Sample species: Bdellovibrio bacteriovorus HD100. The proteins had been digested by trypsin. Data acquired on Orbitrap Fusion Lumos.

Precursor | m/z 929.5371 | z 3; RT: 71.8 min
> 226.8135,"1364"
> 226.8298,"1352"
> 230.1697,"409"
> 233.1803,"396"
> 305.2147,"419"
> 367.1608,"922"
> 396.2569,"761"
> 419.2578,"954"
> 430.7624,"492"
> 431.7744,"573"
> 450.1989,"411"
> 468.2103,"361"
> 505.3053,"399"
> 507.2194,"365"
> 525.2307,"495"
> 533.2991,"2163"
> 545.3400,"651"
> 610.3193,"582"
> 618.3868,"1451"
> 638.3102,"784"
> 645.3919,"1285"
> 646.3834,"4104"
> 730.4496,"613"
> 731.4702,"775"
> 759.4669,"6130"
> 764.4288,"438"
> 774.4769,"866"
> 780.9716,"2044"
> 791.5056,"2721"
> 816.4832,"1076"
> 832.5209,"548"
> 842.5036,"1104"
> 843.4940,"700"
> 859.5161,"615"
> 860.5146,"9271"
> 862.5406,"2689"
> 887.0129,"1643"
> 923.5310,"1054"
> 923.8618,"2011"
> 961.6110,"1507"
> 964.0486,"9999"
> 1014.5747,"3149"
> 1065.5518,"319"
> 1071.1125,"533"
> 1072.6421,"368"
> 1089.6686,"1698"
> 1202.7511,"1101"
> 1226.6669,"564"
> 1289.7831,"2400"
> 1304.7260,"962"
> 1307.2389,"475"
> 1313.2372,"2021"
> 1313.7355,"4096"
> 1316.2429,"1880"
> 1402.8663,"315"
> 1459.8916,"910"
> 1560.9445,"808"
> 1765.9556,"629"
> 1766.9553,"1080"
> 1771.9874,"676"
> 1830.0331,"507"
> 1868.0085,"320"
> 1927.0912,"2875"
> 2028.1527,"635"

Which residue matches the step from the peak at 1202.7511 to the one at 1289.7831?
The separation is 87.0320, consistent with serine (S) at residue mass 87.0320.

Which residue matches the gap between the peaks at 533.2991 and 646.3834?
Subtraction gives 113.0843, which matches the residue mass of leucine or isoleucine (L/I) (113.0841).

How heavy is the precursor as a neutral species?
2785.589 Da, calculated as (m/z − 1.00728) × 3.

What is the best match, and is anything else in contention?
(tmtpro)-NNLLTPGPDTGISLQVAPSK(tmtpro)R
Confidence: 0.99
Runners-up: n/a

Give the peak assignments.
964.0486 (y16 2+), 860.5146 (b5), 759.4669 (b4), 646.3834 (b3), 1927.0912 (y16), 791.5056 (y4), 862.5406 (y5), 1289.7831 (y9), 533.2991 (b2), 780.9716 (y12 2+), 923.8618 (parent-NH3 3+), 1089.6686 (y7), 887.0129 (y14 2+), 961.6110 (y6), 618.3868 (a3), 645.3919 (y9 2+), 842.5036 (b5-H2O), 1202.7511 (y8), 923.5310 (parent-H2O 3+), 419.2578 (b1), 367.1608 (int(PGPD)), 1459.8916 (y11), 774.4769 (y4-NH3), 1560.9445 (y12), 731.4702 (a4), 396.2569 (y4 2+), 843.4940 (b5-NH3), 545.3400 (y7 2+), 2028.1527 (y17), 730.4496 (y11 2+), 431.7744 (y5 2+), 1226.6669 (b9), 832.5209 (a5), 1071.1125 (y18 2+), 1830.0331 (y15), 525.2307 (int(PGPDTG)), 305.2147 (tag ion), 505.3053 (a2), 1072.6421 (y7-NH3), 468.2103 (int(PGPDT)), 1402.8663 (y10)